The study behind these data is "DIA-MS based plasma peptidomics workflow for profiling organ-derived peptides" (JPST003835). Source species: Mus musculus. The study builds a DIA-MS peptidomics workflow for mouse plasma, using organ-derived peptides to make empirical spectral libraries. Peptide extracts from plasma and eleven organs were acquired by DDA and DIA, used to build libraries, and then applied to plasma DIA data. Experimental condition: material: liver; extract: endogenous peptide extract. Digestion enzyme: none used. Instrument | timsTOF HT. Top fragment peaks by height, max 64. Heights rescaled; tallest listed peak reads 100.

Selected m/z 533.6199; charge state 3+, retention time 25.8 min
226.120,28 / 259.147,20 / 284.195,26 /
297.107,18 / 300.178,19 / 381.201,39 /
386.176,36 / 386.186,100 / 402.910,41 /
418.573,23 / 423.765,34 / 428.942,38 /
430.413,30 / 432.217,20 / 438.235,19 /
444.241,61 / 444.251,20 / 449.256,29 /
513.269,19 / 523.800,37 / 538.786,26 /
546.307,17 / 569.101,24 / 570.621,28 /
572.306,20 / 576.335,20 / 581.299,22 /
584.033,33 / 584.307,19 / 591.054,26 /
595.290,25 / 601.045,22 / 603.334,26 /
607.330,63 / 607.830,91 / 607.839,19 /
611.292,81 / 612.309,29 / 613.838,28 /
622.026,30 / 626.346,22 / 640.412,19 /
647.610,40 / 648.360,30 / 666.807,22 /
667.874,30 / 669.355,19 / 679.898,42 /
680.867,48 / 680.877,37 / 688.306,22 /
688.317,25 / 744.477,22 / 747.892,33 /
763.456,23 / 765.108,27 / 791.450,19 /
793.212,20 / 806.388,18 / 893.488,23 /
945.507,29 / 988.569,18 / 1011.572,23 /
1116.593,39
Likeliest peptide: THFPGAISDKIYIH 90%
Modified residues: none
Molecular formula: C75H111N19O20
Monoisotopic mass: 1597.8253 Da
Precursor error: +7.9 ppm
Source protein: D-beta-hydroxybutyrate dehydrogenase, mitochondrial (Bdh1, Q80XN0)
Location: 330-343
Measured neutral mass: 1597.838 Da
Stretches of unproven order: T1-H2, G5-A6, S8-I11, Y12-H14
Annotation: {"b3": 386.19, "y3": 432.22, "y7++": 438.24, "b11++": 584.31, "y11++": 607.33, "y11++ isotope": 607.83, "b6": 611.29, "y12++": 680.87, "y10": 1116.59}